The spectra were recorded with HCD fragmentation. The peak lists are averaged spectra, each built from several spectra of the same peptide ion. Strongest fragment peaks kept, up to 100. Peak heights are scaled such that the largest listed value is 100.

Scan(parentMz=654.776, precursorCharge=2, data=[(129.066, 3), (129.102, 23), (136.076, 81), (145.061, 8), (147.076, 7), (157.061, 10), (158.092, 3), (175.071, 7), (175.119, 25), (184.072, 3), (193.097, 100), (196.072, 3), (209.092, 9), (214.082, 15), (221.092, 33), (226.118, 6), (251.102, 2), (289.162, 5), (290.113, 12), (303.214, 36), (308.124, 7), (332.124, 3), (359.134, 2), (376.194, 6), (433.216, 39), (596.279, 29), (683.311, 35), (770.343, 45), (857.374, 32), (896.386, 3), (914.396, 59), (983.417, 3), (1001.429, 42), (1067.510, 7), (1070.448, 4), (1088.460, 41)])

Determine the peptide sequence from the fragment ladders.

Taking the precursor at m/z 654.776 with its charge of 2+, we get a neutral mass of 1307.537 Da.

Reading the y ions from the C-terminus, with water plus a proton (19.018) as the start:
y1 175.119: +156.101 = R
y ion 289.162: +114.043 = tentatively N, or G + G
y ion 376.194: +87.032 = S
y ion 433.216: +57.022 = G
y ion 596.279: +163.063 = Y
y ion 683.311: +87.032 = S
y ion 770.343: +87.032 = S
y ion 857.374: +87.031 = S
y ion 914.396: +57.022 = G
y ion 1001.429: +87.033 = S
y ion 1088.460: +87.031 = S
Interval from the last y ion to the full peptide (MH+): 220.08 = a gap that fits G + Y (order open)

Series: b; read from: N-terminus; start: a proton (1.007):
b2 221.092: +220.085 = a gap that fits G + Y (order open)
b3 308.124: +87.032 = S

From these steps alone: [gap 220.085]SSGSSSYGS[gap 114.043]R.

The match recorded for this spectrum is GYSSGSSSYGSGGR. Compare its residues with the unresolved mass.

GY accounts for the 220.085 gap (calc. 220.085).
GG accounts for the 114.043 gap (calc. 114.043).
Total: 1307.538 Da calculated, 1307.537 Da from the precursor.

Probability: 0.99
Marked peaks:
| m/z | ion |
|---|---|
| 175.119 | y1 +R |
| 289.162 | y3 +GG |
| 376.194 | y4 +S |
| 433.216 | y5 +G |
| 596.279 | y6 +Y |
| 683.311 | y7 +S |
| 770.343 | y8 +S |
| 857.374 | y9 +S |
| 914.396 | y10 +G |
| 1001.429 | y11 +S |
| 1088.460 | y12 +S |
| 221.092 | b2 +GY |
| 308.124 | b3 +S |
| 158.092 | y1-NH3 |
| 896.386 | y10-H2O |
| 983.417 | y11-H2O |
| 1070.448 | y12-H2O |
| 290.113 | b3-H2O |
| 193.097 | a2 |
| 145.061 | internal SG |
| 147.076 | internal SS-CO |
| 157.061 | internal SS-H2O |
| 175.071 | internal SS |
| 251.102 | internal YS |
| 136.076 | Y immonium |